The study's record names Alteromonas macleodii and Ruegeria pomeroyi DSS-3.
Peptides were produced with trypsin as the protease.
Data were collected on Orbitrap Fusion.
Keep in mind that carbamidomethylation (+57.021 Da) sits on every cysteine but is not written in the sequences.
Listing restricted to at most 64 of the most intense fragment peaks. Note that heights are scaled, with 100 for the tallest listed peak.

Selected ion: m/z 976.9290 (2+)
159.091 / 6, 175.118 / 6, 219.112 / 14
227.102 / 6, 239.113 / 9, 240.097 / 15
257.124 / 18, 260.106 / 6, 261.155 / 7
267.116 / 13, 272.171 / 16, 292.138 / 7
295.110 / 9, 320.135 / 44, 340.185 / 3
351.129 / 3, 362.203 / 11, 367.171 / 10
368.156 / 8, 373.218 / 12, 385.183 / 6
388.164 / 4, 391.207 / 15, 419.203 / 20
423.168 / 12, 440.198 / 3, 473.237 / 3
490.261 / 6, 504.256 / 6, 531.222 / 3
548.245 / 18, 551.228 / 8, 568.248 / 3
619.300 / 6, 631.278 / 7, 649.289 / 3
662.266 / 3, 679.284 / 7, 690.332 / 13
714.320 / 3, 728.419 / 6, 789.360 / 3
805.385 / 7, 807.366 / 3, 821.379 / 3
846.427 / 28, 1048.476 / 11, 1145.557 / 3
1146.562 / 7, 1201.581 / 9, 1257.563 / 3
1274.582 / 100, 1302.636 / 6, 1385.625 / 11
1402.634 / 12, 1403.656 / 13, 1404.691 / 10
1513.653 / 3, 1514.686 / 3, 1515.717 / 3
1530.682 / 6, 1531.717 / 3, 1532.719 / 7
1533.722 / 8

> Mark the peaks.
175.118 is y1; 272.171 is y2; 373.218 is y3; 504.256 is y4; 690.332 is y5; 846.427 is y7; 1048.476 is y9; 1274.582 is y11; 1402.634 is y12; 1530.682 is y13; 295.110 is b2; 423.168 is b3; 551.228 is b4; 679.284 is b5; 1257.563 is y11-NH3; 1385.625 is y12-NH3; 1513.653 is y13-NH3; 662.266 is b5-NH3; 267.116 is a2; 227.102 is int(PE); 257.124 is int(QQ); 260.106 is int(MQ); 385.183 is int(QQQ); 388.164 is int(MQQ); 159.091 is Imm-W

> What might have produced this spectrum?
YMQQQPESDGVWMTPR 90%

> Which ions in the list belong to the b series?
b2, b3, b4 and b5.

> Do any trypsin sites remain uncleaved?
There are none.

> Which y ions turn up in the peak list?
y1, y2, y3, y4, y5, y7, y9, y11, y12 and y13.